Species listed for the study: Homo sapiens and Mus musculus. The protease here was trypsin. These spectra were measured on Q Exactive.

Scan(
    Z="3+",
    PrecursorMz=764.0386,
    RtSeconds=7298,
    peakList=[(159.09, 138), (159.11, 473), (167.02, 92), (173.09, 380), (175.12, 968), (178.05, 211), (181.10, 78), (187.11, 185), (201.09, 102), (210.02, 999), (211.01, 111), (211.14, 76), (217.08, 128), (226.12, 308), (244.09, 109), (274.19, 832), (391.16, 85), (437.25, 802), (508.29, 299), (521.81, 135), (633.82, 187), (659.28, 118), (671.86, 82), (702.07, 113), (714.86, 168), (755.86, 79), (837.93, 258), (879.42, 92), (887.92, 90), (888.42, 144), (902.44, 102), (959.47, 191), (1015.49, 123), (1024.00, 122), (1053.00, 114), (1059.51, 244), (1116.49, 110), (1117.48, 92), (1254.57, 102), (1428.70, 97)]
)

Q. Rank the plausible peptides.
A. ATAENEFVALKKDVDC(triox)AYVR, probability 90%

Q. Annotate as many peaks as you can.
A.
- 173.09: b2+
- 175.12: y1+
- 201.09: int AE
- 226.12: b3-H2O+
- 244.09: int EN
- 274.19: y2+
- 391.16: int NEF
- 437.25: y3+
- 508.29: y4+
- 659.28: y5+
- 714.86: y12++
- 837.93: y14++
- 902.44: y15++
- 959.47: y16++
- 1024.00: y17++
- 1059.51: y18++
- 1116.49: y9+
- 1428.70: y12+

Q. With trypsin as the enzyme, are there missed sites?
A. The missed-cleavage count is 2, with no cut after K11 and K12.

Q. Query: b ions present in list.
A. b2.

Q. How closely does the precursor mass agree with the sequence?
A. Computed m/z 764.0388, giving -0.3 ppm error.

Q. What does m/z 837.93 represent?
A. m/z 837.93 is y14++: the last 14 residues (FVALKKDVDCAYVR), charge 2+.